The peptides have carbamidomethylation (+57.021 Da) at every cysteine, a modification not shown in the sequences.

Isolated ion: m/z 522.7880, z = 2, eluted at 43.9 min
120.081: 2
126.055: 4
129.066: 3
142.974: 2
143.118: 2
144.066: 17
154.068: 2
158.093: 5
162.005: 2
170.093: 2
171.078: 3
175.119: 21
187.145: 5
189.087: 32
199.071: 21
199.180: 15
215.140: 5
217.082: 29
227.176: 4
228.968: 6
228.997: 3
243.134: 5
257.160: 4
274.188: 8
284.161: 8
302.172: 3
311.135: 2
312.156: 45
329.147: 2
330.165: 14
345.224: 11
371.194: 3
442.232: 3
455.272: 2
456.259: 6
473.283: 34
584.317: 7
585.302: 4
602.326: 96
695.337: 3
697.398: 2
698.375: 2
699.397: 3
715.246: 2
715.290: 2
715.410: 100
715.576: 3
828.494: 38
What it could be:
1. DTLLEQAVR | very high
Mods: none; Formula: C44H77N13O16; Calculated mass: 1043.5611 Da; Share of listed intensity explained: 88%; Cleavages seen: 7 of 8; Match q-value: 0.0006; Order not fixed by the main ion series: D1-T2
Matched peaks:
158.093 y1-17
175.119 y1
187.145 int(TL-28)
189.087 a2
199.071 b2-18
199.180 int(LL-28)
215.140 int(TL)
217.082 b2
227.176 int(LL)
243.134 int(LE)
257.160 y2-17
274.188 y2
302.172 a3
311.135 int(EQA-18)
312.156 b3-18
329.147 int(EQA)
330.165 b3
345.224 y3
371.194 int(LEQ)
442.232 int(LEQA)
455.272 y4-18
456.259 y4-17
473.283 y4
584.317 y5-18
585.302 y5-17
602.326 y5
697.398 y6-18
715.410 y6
828.494 y7

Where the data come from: Experimental condition: organism: Metallosphaera javensis; material: whole cells; treatment: none (host monoculture). Protease used: trypsin. Instrument used: Orbitrap Exploris 480. Fragmentation used: HCD.